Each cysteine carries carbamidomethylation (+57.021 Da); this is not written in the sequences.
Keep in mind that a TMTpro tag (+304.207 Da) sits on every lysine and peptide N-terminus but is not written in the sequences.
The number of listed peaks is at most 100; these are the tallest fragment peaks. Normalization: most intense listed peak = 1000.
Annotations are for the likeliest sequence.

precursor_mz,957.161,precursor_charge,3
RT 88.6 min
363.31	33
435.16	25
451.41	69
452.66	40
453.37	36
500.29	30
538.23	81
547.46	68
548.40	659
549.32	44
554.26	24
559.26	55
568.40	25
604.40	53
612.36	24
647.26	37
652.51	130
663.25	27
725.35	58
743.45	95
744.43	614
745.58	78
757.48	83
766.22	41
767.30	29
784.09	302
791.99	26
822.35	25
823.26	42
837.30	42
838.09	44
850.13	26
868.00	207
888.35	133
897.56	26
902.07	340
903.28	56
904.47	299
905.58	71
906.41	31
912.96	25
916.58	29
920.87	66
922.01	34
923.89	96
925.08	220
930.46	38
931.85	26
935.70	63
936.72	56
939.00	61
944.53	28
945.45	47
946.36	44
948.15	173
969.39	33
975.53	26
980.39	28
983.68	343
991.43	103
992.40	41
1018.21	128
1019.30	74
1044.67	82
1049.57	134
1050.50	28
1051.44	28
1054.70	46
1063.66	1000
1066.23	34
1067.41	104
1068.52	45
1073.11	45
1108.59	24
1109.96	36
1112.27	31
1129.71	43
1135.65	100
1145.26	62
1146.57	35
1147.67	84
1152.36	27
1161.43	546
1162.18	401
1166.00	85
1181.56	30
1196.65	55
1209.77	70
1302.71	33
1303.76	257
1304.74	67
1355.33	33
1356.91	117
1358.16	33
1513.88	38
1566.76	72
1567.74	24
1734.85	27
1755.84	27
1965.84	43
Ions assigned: 451.41 = y1+, 548.40 = y2+, 744.43 = y4+, 904.47 = y5+, 1067.41 = y6+, 1196.65 = y7+, 1356.91 = y8+, 1566.76 = y10+, 784.09 = y10++, 1734.85 = y12+, 868.00 = y12++, 948.15 = y13++, 991.43 = y14++, 1073.11 = y15++, 1129.71 = y16++, 612.36 = b3+, 725.35 = b4+, 888.35 = b5+, 975.53 = b6+, 1135.65 = b7+, 1303.76 = b9+, 652.51 = b9++, 1513.88 = b11+, 757.48 = b11++, 902.07 = b13++, 1965.84 = b14+, 983.68 = b14++, 1063.66 = b15++, 1161.43 = b17++, 1049.57 = y6-H2O+, 549.32 = y2+ iso1, 745.58 = y4+ iso1, 905.58 = y5+ iso1, 1068.52 = y6+ iso1, 1304.74 = b9+ iso1, 1567.74 = y10+ iso1
Candidates:
#1 GHLLYSCPAPLCEYCPVPK	confident
Matched intensity: 66%; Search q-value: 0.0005; Protein's organism: Homo sapiens

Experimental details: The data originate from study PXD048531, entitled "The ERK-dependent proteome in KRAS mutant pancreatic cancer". The specimen is from Homo sapiens. Sample details: material: cultured cells; health: pancreatic ductal adenocarcinoma (KRAS mutant); extract: total peptides (global proteome); multiplexed conditions: SCH772984 1 uM vs vehicle (DMSO), 1 h and 24 h; fraction: 15. Peptides were generated by digestion with trypsin. Fragment spectra were generated by CID and measured on Orbitrap Fusion Lumos. Fragment masses are of low resolution, good to about 0.5 m/z.